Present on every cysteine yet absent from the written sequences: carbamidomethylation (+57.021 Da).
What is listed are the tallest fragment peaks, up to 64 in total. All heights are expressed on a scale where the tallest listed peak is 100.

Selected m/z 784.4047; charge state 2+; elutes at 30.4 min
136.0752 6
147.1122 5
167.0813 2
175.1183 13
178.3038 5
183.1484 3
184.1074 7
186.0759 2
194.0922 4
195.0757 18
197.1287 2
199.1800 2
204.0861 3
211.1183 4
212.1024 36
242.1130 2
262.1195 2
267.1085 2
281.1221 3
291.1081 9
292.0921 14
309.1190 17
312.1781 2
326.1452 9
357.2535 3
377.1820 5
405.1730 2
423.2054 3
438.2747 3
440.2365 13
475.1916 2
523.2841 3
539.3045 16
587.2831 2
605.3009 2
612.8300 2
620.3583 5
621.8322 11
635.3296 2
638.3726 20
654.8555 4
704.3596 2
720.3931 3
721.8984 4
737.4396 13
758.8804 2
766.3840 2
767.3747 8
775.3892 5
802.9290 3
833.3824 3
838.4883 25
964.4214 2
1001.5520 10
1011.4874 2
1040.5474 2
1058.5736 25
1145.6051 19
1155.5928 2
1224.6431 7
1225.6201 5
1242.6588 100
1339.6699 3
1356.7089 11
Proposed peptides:
1) NPNPSGYTVVVGAHR, secure, 99%
Mods: none
Molecular formula: C68H106N22O21
Precursor mass error: +2.9 ppm
Explained intensity: 76%
Bonds covered: 12 of 14
Neutral mass: 1566.795 Da
Matched peaks: 136.08 is immonium Y; 175.12 is y1; 184.11 is a2; 194.09 is b2-H2O; 195.08 is b2-NH3; 212.10 is b2; 242.11 is int PSG; 309.12 is b3-NH3; 312.18 is y2; 326.15 is b3; 440.24 is y4; 539.30 is y5; 612.83 is y12-H2O++; 621.83 is y12++; 638.37 is y6; 737.44 is y7; 775.39 is p-H2O++; 838.49 is y8; 1001.55 is y9; 1011.49 is b10-H2O; 1058.57 is y10; 1145.61 is y11; 1224.64 is y12-H2O; 1225.62 is y12-NH3; 1242.66 is y12; 1339.67 is y13-NH3; 1356.71 is y13

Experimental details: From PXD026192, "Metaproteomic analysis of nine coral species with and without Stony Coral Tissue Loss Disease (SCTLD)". Metaproteomic survey of the coral holobiont in nine reef-building coral species sampled as apparently healthy colonies or colonies with Stony Coral Tissue Loss Disease (SCTLD), to find molecular traits of disease progression shared across species. The runs here cover six species. Sample conditions: organism: Meandrina meandrites; material: coral nubbin (tissue with skeleton). Cleaved with trypsin. Acquisition was done on Orbitrap Fusion Lumos.